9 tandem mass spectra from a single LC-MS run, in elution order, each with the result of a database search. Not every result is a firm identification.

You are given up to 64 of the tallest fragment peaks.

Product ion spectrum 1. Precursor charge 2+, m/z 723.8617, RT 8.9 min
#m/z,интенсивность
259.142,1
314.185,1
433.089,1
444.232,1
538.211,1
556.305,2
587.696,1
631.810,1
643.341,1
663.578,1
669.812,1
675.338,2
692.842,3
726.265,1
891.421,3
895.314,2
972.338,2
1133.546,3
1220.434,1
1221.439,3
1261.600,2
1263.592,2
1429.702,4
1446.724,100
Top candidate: K[Carbamidomethyl]QELSEAEQATR, very low; [Carbamidomethyl]-KQELSEAEQATR, very low
Assigned peaks (first sequence): 1446.724 precursor; 891.421 y8; 1133.546 y10; 556.305 b4; 1261.600 y11; 675.338 y6; 259.142 y2-NH3; 643.341 b5; 314.185 b2

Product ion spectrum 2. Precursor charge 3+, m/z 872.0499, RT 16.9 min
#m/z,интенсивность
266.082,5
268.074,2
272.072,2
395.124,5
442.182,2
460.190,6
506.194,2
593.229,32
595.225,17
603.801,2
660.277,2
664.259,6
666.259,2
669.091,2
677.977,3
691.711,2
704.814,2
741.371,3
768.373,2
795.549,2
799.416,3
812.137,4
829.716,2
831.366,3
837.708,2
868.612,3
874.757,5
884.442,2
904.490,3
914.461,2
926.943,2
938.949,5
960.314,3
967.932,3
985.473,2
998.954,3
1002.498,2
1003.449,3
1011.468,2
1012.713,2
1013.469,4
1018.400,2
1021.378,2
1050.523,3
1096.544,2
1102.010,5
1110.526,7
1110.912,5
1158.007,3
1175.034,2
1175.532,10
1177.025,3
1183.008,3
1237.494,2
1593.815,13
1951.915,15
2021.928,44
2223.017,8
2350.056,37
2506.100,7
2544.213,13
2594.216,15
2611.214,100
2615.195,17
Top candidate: [Carbamidomethyl]-SYSC[Carbamidomethyl]QVTHEGSTVEKTVAPTEC[Carbamidomethyl]S, very low; SYSC[Carbamidomethyl]QVTH[Carbamidomethyl]EGSTVEKTVAPTEC[Carbamidomethyl]S, very low
Assigned peaks (first sequence): 2021.928 b18; 593.229 y5; 595.225 b10-NH3++; 1110.526 b20++; 664.259 y6; 395.124 y3; 266.082 y2; 1102.010 b20-NH3++; 1175.034 b21++; 1011.468 b18++

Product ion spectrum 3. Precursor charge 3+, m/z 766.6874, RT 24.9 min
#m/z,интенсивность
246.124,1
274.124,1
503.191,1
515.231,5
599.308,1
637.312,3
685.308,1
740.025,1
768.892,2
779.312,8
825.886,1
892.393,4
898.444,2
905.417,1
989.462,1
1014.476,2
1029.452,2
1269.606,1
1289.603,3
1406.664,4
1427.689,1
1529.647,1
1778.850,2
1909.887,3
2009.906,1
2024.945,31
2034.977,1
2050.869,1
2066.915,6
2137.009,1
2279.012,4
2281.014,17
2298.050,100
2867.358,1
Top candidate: C[Carbamidomethyl]LNN[Deamidated]QQLHFLHIGSC[Carbamidomethyl]QDGR, low; C[Carbamidomethyl]LN[Deamidated]NQQLHFLHIGSC[Carbamidomethyl]QDGR, very low
Protein: Complement component C6 (C6, P13671)
Position in protein: 823-841
Assigned peaks (first sequence): 2298.050 precursor; 2024.945 y17; 779.312 y7; 2066.915 b17; 515.231 y9++; 1406.664 b11; 892.393 y8; 1289.603 y11; 1778.850 y15-NH3; 898.444 y15++; 1029.452 y9; 1269.606 b10; 274.124 b2; 825.886 y14-NH3++; 246.124 a2; 503.191 b4

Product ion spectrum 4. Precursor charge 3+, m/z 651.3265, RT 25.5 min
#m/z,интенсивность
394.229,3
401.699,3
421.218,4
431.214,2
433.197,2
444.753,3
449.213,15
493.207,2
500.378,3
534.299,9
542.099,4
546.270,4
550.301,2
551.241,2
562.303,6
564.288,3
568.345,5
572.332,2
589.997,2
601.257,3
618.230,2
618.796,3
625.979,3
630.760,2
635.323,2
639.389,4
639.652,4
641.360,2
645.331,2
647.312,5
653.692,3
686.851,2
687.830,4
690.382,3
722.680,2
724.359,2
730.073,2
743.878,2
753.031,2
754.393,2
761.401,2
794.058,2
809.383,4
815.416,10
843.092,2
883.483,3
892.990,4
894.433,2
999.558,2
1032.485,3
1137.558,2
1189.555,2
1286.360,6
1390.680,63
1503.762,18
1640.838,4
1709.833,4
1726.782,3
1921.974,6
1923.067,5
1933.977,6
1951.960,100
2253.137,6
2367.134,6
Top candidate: ELS[Dehydrated]HLPSLYDYSAYRR, very low; E[Dehydrated]LSHLPSLYDYSAYRR, very low
Assigned peaks (first sequence): 1951.960 precursor; 1390.680 y11; 1503.762 y12; 449.213 b4; 815.416 y6; 562.303 b5; 647.312 y10++; 421.218 a4; 1709.833 y14; 1640.838 y13; 635.323 y5-NH3; 1137.558 b10; 645.331 precursor-H2O+++; 1189.555 y9-NH3; 743.878 y12-NH3++

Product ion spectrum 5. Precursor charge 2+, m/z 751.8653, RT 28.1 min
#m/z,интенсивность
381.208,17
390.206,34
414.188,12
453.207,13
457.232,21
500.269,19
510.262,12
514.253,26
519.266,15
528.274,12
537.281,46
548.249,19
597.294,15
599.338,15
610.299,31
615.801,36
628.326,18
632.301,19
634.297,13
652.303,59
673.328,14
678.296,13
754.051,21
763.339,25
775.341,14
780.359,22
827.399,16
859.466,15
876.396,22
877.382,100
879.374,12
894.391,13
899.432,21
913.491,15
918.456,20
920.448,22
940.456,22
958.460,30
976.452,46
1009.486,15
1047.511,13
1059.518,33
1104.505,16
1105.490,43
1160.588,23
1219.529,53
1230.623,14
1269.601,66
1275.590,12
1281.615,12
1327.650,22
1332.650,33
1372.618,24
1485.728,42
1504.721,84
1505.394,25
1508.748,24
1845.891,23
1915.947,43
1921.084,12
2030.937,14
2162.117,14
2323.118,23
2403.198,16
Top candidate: unknown

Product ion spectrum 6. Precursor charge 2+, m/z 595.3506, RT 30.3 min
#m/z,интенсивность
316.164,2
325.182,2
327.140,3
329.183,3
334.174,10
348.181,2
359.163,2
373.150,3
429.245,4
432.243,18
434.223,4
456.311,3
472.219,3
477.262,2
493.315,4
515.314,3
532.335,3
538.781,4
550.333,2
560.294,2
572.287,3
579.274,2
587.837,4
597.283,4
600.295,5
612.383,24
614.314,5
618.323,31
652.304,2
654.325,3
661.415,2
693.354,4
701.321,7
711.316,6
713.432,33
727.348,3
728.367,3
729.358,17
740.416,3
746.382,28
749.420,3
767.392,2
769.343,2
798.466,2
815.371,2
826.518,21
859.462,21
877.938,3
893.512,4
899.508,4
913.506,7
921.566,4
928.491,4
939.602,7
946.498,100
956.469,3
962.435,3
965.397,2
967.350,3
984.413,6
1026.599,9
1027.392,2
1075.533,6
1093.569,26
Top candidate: YSIITPNILR, medium
Assigned peaks: 713.432 y6; 612.383 y5; 826.518 y7; 939.602 y8

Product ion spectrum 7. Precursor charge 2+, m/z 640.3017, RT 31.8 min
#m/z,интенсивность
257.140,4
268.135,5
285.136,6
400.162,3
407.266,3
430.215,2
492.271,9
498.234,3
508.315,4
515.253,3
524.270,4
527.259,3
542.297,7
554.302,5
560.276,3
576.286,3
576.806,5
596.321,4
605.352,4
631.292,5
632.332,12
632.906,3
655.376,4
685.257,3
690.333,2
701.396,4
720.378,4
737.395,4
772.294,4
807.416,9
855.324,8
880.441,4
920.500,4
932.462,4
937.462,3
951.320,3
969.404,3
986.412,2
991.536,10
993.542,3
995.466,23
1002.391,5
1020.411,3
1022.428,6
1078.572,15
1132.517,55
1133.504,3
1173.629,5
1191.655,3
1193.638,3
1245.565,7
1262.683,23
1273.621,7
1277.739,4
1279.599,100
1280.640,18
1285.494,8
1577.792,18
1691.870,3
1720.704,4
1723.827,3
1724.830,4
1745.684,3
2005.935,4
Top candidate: FHDNEETFLK, high
Precursor error: +0.6 ppm
Backbone bonds with an ion: 7 of 9
Protein: Albumin (ALB, P02768)
Position in protein: 151-160
Assigned peaks: 1279.599 precursor; 1132.517 y9; 995.466 y8; 855.324 b7-H2O; 285.136 b2; 631.292 precursor-H2O++; 1002.391 b8-H2O; 508.315 y4; 880.441 y7; 772.294 b6; 257.140 a2; 1133.504 b9; 407.266 y3; 1020.411 b8; 498.234 y8++; 400.162 b3

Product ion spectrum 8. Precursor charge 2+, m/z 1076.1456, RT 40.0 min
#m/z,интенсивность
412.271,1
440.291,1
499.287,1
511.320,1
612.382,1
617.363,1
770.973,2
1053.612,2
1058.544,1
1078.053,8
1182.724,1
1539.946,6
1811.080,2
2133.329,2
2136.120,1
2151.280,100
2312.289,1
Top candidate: LNLVATPLFLK[Carbamidomethyl]PGIPYPIK, very low
Assigned peaks: 2151.280 precursor; 1539.946 y13; 1811.080 y16; 612.382 b6; 617.363 y5; 511.320 b5; 440.291 b4; 1182.724 y10

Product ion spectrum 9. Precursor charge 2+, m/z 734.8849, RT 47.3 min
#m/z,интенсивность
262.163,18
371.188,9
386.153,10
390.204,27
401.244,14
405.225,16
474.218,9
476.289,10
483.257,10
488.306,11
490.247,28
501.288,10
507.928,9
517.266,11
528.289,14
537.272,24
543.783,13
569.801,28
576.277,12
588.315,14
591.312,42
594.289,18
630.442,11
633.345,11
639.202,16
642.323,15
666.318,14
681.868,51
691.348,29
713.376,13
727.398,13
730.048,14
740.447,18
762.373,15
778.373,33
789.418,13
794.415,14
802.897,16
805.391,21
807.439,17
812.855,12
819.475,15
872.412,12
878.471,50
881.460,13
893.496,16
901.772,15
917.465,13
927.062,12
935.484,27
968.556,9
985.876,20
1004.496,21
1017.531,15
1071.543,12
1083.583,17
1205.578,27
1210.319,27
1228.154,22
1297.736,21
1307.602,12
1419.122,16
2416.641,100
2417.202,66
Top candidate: IFELFEVGFLSPA, low
Assigned peaks: 878.471 b7; 591.312 y6; 935.484 b8; 390.204 b3; 917.465 b8-H2O

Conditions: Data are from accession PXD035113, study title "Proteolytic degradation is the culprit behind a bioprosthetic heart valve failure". Sample from Homo sapiens. Proteolysis: trypsin. Instrument of acquisition: maXis.